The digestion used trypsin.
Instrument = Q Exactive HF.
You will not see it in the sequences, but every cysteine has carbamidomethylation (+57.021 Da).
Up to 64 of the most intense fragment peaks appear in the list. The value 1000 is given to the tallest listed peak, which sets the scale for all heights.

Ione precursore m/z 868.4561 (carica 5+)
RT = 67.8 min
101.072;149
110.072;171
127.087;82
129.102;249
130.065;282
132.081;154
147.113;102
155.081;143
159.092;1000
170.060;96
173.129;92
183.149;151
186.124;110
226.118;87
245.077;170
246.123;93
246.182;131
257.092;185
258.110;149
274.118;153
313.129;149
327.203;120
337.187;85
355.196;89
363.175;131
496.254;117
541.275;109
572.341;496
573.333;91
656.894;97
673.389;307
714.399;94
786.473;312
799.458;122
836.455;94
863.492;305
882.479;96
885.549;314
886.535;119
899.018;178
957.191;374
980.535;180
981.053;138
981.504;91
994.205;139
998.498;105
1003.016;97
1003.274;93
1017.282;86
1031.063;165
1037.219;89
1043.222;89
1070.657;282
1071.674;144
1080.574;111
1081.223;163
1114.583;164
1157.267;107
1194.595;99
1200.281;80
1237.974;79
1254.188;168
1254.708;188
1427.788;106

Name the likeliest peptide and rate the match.
- WSGPLSLQEVDEQPQHPLHVTYAGAAVDELGKVLTPTQVK | almost certain

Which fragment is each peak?
101.072 is imm. Q, 110.072 is imm. H, 127.087 is int GP-CO, 129.102 is y1-H2O, 147.113 is y1, 155.081 is int GP, 159.092 is imm. W, 186.124 is int GK, 226.118 is int QP, 245.077 is int DE, 246.123 is a2, 246.182 is y2, 258.110 is int QE, 274.118 is b2, 313.129 is b3-H2O, 355.196 is int SGPL, 363.175 is int PQH, 541.275 is b5, 572.341 is y5, 656.894 is y12++, 673.389 is y6, 714.399 is y13++, 786.473 is y7, 799.458 is y15++, 836.455 is y24+++, 863.492 is y17++, 885.549 is y8, 899.018 is y18++, 957.191 is y27+++, 980.535 is y19++, 998.498 is b9, 1031.063 is y20++, 1070.657 is y10, 1081.223 is y30+++, 1157.267 is y32+++, 1194.595 is b11-H2O, 1254.188 is y24++, 1427.788 is y13

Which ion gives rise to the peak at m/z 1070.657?
The ion observed at m/z 1070.657 is y10. It represents the last 10 residues (GKVLTPTQVK), charge 1+.